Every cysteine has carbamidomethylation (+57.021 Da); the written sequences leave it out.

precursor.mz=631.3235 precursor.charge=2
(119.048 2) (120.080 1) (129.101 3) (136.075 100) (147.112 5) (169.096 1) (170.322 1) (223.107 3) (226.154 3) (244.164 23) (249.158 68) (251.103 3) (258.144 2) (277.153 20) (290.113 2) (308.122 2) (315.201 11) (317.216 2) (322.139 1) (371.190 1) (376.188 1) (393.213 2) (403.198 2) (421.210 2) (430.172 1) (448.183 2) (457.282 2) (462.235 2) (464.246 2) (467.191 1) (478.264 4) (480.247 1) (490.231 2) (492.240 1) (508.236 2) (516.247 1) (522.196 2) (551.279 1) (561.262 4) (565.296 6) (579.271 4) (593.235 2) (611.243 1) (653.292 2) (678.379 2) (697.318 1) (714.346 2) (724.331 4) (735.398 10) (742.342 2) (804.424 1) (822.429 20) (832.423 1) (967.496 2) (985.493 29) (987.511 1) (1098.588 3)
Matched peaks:
147.112  y1
244.164  y2
315.201  y3
478.264  y4
565.296  y5
678.379  y6
735.398  y7
822.429  y8
985.493  y9
1098.588  y10
277.153  b2
129.101  y1-18
226.154  y2-18
804.424  y8-18
249.158  a2
169.096  int. AP
223.107  int. YS-28
251.103  int. YS
258.144  int. SGL
290.113  int. YSG-18
308.122  int. YSG
322.139  int. SYA
136.075  immonium Y
Possible peptides:
  YLYSGLSYAPK: confident, 99%
Modified residues: none; Precursor mass error: -5.2 ppm; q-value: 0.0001; Observed mass: 1260.632 Da; Residues whose order the peaks leave open: none

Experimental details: Peptides were produced with trypsin as the protease. For these measurements the instrument was Orbitrap Exploris 480 and fragmentation was done by HCD.